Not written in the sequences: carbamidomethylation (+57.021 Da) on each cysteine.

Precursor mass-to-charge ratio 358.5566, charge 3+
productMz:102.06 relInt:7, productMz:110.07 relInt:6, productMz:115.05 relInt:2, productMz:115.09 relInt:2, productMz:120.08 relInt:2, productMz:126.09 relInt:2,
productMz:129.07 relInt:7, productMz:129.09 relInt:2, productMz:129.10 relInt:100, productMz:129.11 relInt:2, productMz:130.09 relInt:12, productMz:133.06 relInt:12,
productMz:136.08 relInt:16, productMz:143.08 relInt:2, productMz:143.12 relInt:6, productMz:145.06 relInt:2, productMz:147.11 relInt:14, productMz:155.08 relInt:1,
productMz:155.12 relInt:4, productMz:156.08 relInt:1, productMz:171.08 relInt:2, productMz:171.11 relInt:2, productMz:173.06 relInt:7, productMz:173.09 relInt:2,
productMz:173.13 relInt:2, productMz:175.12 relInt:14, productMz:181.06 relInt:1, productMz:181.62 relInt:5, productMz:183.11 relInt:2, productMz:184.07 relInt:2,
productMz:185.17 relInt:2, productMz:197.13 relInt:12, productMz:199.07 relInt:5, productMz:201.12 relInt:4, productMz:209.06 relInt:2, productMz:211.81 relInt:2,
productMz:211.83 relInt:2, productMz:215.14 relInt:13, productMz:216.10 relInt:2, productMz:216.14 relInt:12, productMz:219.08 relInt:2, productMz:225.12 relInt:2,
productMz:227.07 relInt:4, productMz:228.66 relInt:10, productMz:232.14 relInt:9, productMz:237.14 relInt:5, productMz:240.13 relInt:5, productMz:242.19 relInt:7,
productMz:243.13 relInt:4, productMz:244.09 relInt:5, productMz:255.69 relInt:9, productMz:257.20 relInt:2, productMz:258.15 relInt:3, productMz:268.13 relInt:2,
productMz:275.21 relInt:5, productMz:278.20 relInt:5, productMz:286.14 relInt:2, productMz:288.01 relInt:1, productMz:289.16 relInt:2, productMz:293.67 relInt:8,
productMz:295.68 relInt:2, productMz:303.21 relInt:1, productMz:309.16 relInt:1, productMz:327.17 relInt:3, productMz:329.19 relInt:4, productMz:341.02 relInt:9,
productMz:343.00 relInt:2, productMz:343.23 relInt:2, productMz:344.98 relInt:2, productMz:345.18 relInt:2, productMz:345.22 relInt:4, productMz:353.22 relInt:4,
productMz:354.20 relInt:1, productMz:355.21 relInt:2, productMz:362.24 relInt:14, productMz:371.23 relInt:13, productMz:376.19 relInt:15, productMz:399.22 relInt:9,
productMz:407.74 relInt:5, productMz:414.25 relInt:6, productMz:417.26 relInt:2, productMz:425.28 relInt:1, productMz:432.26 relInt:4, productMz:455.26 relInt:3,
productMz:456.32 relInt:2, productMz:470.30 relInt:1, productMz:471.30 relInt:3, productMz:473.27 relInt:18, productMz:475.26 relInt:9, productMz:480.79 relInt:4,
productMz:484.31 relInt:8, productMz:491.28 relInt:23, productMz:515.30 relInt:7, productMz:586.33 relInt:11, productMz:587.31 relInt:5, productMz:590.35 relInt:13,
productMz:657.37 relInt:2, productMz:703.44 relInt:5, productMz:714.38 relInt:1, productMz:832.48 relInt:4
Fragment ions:
- 147.11: y1
- 275.21: y2
- 362.24: y3
- 181.62: y3(2+)
- 491.28: y4
- 590.35: y5
- 295.68: y5(2+)
- 703.44: y6
- 832.48: y7
- 480.79: y8(2+)
- 242.19: b2
- 371.23: b3
- 484.31: b4
- 129.10: y1-18
- 130.09: y1-17
- 257.20: y2-18
- 473.27: y4-18
- 237.14: y4-18(2+)
- 407.74: y7-18(2+)
- 353.22: b3-18
- 354.20: b3-17
- 343.23: a3
- 456.32: a4
- 327.17: int. ESK-18
- 345.18: int. ESK
- 470.30: int. KEIV
- 102.06: imm(E)
Peptide matches:
- LKEIVESKK 99%
Chemical formula: C48H88N12O15
Theoretical neutral mass: 1072.6492 Da
Share of listed intensity explained: 46%
Backbone bonds with an ion: 8 of 8
Protein match: NAD(P)-binding oxidoreductase,GFO/IDH/MOCA family (CD630_13940, Q18BR4)
Position in protein: 140-148
Protein's organism: Clostridioides difficile
Measured neutral mass: 1072.648 Da
Order not fixed by the main ion series: none

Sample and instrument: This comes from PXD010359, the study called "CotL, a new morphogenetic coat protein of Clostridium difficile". This sample is of Clostridioides difficile 630 origin. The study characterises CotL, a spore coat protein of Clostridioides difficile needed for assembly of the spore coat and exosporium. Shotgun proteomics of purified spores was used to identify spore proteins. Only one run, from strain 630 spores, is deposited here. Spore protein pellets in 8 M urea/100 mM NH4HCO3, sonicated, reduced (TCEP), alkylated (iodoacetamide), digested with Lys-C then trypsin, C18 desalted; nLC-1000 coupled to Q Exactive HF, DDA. The sample: strain: 630; material: spores; extract: total spore proteins, urea 8 M. Cleaved with trypsin. Data were collected with HCD fragmentation on Q Exactive HF.